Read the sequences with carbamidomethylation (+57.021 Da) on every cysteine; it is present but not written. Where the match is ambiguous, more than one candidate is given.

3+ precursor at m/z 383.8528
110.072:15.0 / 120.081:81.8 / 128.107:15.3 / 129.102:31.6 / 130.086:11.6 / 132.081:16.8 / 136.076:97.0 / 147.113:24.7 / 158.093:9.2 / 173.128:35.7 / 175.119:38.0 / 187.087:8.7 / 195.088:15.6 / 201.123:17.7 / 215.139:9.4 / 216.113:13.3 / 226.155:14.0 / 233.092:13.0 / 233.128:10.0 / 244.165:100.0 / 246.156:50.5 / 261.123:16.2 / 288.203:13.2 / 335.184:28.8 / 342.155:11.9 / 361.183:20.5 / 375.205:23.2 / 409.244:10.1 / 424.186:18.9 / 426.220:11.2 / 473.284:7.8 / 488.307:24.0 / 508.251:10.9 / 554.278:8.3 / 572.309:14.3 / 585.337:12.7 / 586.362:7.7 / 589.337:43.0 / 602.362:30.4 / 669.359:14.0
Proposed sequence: GHFASAAFDAR
Chance of being right: 0.99
Mods: none; Formula: C51H72N16O15; Calculated mass: 1148.5363 Da; Mass error: +0.2 ppm; Intensity explained: 27%; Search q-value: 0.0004; Stretches of unproven order: G1-H2, A4-A7
Marked peaks:
| m/z | ion |
|---|---|
| 110.072 | immonium H |
| 120.081 | immonium F |
| 158.093 | y1-NH3 |
| 175.119 | y1 |
| 195.088 | b2 |
| 246.156 | y2 |
| 342.155 | b3 |
| 361.183 | y3 |
| 508.251 | y4 |

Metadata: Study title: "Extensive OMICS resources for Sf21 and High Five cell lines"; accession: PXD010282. The study covers Spodoptera frugiperda and Trichoplusia ni. Sample details: strain: Sf21; material: cells; extract: tryptic peptides, high pH reversed-phase prefractionated; method: MaxQuant Andromeda peak list, HCD FTMS. The proteins underwent trypsin digestion. Peaks come from MaxQuant's processed lists, in which most multiply charged fragments are given as 1+.